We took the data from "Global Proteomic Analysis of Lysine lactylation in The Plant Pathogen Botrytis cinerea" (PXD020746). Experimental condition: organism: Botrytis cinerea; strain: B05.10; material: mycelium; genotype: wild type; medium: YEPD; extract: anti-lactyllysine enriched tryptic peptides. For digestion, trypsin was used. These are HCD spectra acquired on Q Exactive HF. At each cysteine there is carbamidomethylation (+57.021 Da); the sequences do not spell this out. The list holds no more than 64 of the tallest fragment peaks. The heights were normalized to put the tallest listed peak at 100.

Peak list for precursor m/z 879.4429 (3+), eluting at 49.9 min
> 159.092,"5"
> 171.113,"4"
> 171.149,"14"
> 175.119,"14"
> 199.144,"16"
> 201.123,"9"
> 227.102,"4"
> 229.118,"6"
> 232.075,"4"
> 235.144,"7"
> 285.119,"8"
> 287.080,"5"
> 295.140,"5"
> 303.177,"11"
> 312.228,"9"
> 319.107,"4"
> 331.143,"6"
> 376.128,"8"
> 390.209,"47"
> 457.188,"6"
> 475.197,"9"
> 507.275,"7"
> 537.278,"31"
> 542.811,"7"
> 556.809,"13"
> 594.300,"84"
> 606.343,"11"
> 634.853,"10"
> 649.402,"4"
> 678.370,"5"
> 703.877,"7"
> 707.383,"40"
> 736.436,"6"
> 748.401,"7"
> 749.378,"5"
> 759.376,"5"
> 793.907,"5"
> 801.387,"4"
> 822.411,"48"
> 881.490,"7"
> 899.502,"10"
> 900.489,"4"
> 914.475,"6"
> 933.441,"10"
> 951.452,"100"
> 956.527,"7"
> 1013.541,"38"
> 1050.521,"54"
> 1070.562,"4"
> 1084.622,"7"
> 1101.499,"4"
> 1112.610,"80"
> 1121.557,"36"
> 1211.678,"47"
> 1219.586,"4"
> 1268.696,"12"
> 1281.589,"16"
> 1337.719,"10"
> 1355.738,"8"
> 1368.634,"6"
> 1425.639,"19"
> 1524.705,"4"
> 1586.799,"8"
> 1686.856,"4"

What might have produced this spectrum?
VVLVTHSYGGVVGSCAVEDLGFSQR, very high

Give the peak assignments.
ion	m/z
internal AV	171.113
a2	171.149
y1	175.119
b2	199.144
internal VT	201.123
internal VE	229.118
internal CA	232.075
y2	303.177
b3	312.228
internal SCA	319.107
internal CAV	331.143
internal GSCA	376.128
y3	390.209
b10²⁺	507.275
y4	537.278
b11²⁺	556.809
y5	594.300
b12²⁺	606.343
b13²⁺	634.853
b6	649.402
b14²⁺	678.370
y6	707.383
b7	736.436
b15-H2O²⁺	749.378
b16²⁺	793.907
y7	822.411
b8-H2O	881.490
b8	899.502
y8-H2O	933.441
y8	951.452
b9	956.527
b10	1013.541
y9	1050.521
a11	1084.622
b11	1112.610
y10	1121.557
b12	1211.678
y23²⁺	1219.586
b13	1268.696
y11	1281.589
b14-H2O	1337.719
b14	1355.738
y13	1425.639
y14	1524.705
b16	1586.799

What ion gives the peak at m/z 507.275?
That's b10²⁺ at m/z 507.275, in other words the first 10 residues (VVLVTHSYGG), charge 2+.

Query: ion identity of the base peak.
For m/z 951.452, the assignment is y8: the last 8 residues (EDLGFSQR), charge 1+.

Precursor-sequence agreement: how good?
With a calculated m/z of 879.4428, the error comes to +0.2 ppm.